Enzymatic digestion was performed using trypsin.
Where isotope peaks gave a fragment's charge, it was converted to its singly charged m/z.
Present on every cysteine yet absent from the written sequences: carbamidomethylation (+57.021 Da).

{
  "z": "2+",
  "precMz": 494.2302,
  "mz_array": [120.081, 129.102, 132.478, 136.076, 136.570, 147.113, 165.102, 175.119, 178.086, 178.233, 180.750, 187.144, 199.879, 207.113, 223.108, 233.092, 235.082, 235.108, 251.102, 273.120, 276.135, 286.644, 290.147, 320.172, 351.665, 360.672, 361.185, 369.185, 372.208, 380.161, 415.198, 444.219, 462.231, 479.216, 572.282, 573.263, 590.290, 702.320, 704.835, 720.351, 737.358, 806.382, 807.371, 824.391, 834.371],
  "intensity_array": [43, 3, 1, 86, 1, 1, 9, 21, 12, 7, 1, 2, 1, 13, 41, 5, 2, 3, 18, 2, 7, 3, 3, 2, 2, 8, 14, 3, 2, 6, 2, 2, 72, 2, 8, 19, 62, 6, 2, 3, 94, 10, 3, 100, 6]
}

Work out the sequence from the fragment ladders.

Precursor: m/z 494.2302; charge: 2+; neutral mass: 986.446 Da.

y series, reading in from the C-terminus, initial value water plus a proton (19.018):
y1 175.119: +156.101 = R
y2 290.147: +115.028 = D
y3 361.185: +71.038 = A
y4 462.231: +101.046 = T
y5 590.290: +128.059 = Q
y6 737.358: +147.068 = F
y7 824.391: +87.033 = S
MH+ exceeds the last y ion by 163.06, corresponding to Y

The spectrum matches YSFQTADR, whose calculated mass is 986.446 Da.

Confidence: firm, 99%
Fragment ions: 824.391 -> y7, 737.358 -> y6, 136.076 -> imm Y, 462.231 -> y4, 590.290 -> y5, 120.081 -> imm F, 223.108 -> a2, 175.119 -> y1, 573.263 -> y5-NH3, 251.102 -> b2, 361.185 -> y3, 207.113 -> internal SF-CO, 806.382 -> y7-H2O, 572.282 -> y5-H2O, 360.672 -> y6-NH3++, 276.135 -> internal FQ, 380.161 -> b3-H2O, 233.092 -> b2-H2O, 286.644 -> y5-H2O++, 369.185 -> y6++, 807.371 -> y7-NH3, 235.108 -> internal SF, 290.147 -> y2, 444.219 -> y4-H2O, 273.120 -> y2-NH3